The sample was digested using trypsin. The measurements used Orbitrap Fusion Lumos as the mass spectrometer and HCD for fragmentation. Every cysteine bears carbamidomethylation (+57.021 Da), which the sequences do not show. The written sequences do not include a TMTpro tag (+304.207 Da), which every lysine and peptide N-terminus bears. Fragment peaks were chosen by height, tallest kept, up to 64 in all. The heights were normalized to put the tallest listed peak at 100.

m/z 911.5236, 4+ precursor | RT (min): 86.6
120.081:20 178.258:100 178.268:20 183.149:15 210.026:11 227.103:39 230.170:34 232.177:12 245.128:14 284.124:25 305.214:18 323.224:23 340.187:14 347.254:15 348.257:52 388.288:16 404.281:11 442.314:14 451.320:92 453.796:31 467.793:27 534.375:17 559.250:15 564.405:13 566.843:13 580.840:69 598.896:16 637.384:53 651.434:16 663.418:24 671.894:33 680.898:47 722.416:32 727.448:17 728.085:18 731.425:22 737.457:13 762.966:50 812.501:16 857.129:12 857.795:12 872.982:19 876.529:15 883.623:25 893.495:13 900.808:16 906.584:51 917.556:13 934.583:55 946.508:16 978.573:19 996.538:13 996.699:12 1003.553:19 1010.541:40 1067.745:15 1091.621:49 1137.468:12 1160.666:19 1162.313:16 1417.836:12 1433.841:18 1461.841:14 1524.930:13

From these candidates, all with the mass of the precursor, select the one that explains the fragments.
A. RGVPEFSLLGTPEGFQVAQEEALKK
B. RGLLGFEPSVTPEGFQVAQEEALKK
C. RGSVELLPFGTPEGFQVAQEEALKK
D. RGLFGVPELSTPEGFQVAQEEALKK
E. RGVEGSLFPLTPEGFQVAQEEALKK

Answer: D

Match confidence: very high, 99%
Explained peaks: 451.320: y1 +K; 883.623: y2 +K; 442.314: y2^2+; 996.699: y3 +L; 1067.745: y4 +A; 534.375: y4^2+; 598.896: y5^2+ +E; 663.418: y6^2+ +E; 727.448: y7^2+ +Q; 1524.930: y8 +A; 762.966: y8^2+; 812.501: y9^2+ +V; 876.529: y10^2+ +Q; 978.573: y12^2+ +GF; 1091.621: y14^2+ +PE; 728.085: y14^3+; 934.583: b6; 467.793: b6^2+; 1160.666: b8 +PE; 580.840: b8^2+; 637.384: b9^2+ +L; 680.898: b10^2+ +S; 1461.841: b11 +T; 731.425: b11^2+; 872.982: b14^2+ +PEG; 946.508: b15^2+ +F; 1010.541: b16^2+ +Q; 917.556: b6-NH3; 671.894: b10-H2O^2+; 722.416: b11-H2O^2+; 906.584: a6; 1433.841: a11; 227.103: int PE; 284.124: int PEG; 340.187: int PEL; 559.250: int PEGFQ; 120.081: immonium F; 305.214: tag ion